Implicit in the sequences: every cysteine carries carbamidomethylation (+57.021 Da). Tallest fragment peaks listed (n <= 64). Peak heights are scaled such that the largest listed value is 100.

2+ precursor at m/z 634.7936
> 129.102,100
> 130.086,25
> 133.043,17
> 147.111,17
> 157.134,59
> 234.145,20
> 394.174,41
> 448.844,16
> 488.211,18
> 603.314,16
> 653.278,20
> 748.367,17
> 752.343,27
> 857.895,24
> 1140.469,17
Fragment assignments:
129.102	y1-H2O
130.086	y1-NH3
133.043	immonium C(cam)
147.111	y1
234.145	y2
394.174	y3
653.278	y5
752.343	y6
1140.469	y9
Proposed peptide: KCDIVCVCSK (high)
Molecular formula: C50H89N15O17S3; Theoretical neutral mass: 1267.5723 Da; Intensity explained: 65%; Source protein: Cps2I (cps2I, Q9ZII0); Position in protein: 282-291; Species: Streptococcus pneumoniae; Neutral mass: 1267.573 Da

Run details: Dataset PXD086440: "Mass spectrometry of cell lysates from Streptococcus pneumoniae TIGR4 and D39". Species listed for the study: Streptococcus pneumoniae TIGR4 and Streptococcus pneumoniae D39. Conditions of this sample: strain: D39; genotype: wild type; material: cell lysate; extract: size-exclusion fractions 4-5, >10 kDa, SDS-PAGE band. enzyme=trypsin. Acquired on Q Exactive HF.